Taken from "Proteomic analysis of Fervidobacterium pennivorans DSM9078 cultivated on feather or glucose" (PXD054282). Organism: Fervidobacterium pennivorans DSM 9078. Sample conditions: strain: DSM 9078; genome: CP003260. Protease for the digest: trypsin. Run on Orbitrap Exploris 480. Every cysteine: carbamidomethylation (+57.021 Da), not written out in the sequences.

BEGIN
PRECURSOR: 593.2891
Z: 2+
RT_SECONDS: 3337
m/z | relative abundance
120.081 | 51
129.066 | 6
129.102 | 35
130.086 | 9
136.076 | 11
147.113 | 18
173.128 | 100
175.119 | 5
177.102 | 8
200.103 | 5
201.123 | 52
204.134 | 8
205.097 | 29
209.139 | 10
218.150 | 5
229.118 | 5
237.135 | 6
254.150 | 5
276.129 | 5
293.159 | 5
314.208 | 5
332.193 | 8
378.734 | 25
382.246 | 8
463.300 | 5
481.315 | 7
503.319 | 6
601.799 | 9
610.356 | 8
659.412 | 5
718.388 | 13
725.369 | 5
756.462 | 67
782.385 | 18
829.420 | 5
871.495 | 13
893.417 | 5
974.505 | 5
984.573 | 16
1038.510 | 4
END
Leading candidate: FGAQGFM(ox)VNAK
Match confidence: almost certain, 99%
Formula: C53H80N14O15S; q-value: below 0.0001; Protein's organism: Fervidobacterium pennivorans; Measured neutral mass: 1184.564 Da; Peptide ends: one end was not made by the enzyme; Residues whose order the peaks leave open: A3-Q4, F6-V8
Marked peaks: imm(F) (120.081), y1-H2O (129.102), y1-NH3 (130.086), y1 (147.113), a2 (177.102), y2-NH3 (201.123), b2 (205.097), y2 (218.150), y3 (332.193), y7-CH4SO (718.388), y6 (725.369), y7 (782.385), y8-NH3 (893.417), y10-CH4SO (974.505), y10 (1038.510)